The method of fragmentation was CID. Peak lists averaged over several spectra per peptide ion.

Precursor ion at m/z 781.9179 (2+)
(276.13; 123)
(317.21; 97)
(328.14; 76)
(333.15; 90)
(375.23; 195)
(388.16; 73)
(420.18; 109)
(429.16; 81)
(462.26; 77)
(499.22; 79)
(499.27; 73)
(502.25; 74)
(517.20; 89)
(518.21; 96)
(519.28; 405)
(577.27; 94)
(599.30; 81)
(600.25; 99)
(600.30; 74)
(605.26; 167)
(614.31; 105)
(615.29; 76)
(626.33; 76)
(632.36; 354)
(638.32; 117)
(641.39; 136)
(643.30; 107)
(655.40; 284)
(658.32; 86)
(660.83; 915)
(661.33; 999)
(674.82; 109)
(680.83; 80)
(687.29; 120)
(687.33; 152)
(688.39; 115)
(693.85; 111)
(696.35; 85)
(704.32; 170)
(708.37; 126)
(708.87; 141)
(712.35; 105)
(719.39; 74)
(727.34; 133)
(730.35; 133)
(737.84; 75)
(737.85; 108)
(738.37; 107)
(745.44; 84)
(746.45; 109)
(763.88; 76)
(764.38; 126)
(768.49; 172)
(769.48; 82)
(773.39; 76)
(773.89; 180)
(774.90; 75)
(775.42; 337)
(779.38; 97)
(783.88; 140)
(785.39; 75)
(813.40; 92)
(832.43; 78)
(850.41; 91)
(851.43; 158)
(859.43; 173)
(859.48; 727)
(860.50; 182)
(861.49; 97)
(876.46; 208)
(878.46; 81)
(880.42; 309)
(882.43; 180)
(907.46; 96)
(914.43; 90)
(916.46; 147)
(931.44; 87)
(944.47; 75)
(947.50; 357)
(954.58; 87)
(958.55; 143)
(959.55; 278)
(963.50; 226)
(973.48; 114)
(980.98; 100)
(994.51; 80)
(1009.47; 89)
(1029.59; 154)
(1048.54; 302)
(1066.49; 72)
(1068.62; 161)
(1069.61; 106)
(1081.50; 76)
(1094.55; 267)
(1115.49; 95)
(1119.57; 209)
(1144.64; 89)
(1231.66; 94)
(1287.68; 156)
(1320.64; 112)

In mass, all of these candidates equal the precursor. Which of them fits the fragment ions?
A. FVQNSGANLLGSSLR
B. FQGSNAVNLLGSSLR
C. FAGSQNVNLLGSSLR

It is B, FQGSNAVNLLGSSLR. b and y ion matches: 9 for A, 16 for B and 13 for C.

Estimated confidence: confident
Peak annotations:
- 276.13: b2+
- 333.15: b3+
- 375.23: y3+
- 420.18: b4+
- 462.26: y4+
- 502.25: y5-NH3+
- 517.20: b5-NH3+
- 519.28: y5+
- 577.27: a6+
- 605.26: b6+
- 632.36: y6+
- 687.29: b7-NH3+
- 704.32: b7+
- 708.37: y14++
- 708.87: y14++ 13C
- 745.44: y7+
- 773.39: precursor-NH3++
- 859.48: y8+
- 860.50: y8+ 13C
- 931.44: b9+
- 958.55: y9+
- 1029.59: y10+
- 1287.68: y13+